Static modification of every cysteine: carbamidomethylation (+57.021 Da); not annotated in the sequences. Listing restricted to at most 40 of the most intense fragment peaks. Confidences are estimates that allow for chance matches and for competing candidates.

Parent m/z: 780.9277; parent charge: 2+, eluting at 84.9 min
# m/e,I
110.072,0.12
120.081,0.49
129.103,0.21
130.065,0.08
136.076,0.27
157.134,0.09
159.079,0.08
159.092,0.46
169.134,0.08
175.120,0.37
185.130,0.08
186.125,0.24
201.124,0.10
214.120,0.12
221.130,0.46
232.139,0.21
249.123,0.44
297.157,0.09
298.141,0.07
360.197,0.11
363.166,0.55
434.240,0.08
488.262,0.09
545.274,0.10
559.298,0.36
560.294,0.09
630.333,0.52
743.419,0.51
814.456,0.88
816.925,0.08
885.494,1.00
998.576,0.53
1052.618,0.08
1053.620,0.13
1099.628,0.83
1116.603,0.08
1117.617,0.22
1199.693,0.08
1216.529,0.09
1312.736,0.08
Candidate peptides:
- TFNVTLAALAAQQGR	0.99
PTMs: none; Monoisotopic mass: 1559.8420 Da; Precursor error: -0.7 ppm; Explained intensity: 77%; Cleavages seen: 13 of 14; From protein: Beta-lactamase (Pden_3450, A1B7M7); Taxon: Paracoccus denitrificans; Observed mass: 1559.841 Da; Order taken from the database: T1-F2
Peak assignments: 885.494 -> y9, 814.456 -> y8, 1099.628 -> y11, 363.166 -> b3, 998.576 -> y10, 630.333 -> y6, 743.419 -> y7, 120.081 -> imm(F), 221.130 -> a2, 249.123 -> b2, 175.120 -> y1, 559.298 -> y5, 186.125 -> NV-CO internal, 232.139 -> y2, 214.120 -> NV internal, 360.197 -> y3, 201.124 -> VT internal, 545.274 -> b5-H2O, 488.262 -> y4, 157.134 -> LA-CO internal, 185.130 -> LA internal, 1312.736 -> y13

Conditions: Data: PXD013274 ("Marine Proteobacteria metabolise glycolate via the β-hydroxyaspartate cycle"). Origin (species): Paracoccus denitrificans PD1222. Sample conditions: strain: PD1222; material: cells; time: mid-exponential phase; extract: SDS lysate, tryptic peptides (SP3). Peptides were produced with trypsin as the protease. The instrument in this experiment was Q Exactive.